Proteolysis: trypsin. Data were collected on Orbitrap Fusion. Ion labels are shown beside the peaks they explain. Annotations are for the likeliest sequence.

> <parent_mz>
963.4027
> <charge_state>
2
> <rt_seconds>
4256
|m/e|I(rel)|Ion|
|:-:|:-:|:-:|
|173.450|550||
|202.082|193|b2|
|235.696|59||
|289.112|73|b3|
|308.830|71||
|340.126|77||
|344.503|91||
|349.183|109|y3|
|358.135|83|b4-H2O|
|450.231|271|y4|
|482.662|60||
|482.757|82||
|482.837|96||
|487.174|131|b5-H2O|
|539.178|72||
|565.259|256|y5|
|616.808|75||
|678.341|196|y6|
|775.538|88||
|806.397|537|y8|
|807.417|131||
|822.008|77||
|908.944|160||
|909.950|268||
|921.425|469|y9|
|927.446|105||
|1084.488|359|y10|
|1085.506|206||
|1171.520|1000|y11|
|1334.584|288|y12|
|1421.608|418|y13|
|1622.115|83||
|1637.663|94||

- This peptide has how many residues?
  18 residues.

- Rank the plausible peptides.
  NSSSESYSYDGALDTSSR
Reliability: confident

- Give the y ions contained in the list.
  y3, y4, y5, y6, y8, y9, y10, y11, y12 and y13.

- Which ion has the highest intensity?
  The identity of the m/z 1171.520 peak is y11: the last 11 residues (SYDGALDTSSR), charge 1+.

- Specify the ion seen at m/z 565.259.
  The ion y5 gives the peak at m/z 565.259; it corresponds to the last 5 residues (DTSSR), charge 1+.

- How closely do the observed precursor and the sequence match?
  -0.7 ppm, based on a calculated m/z of 963.4034.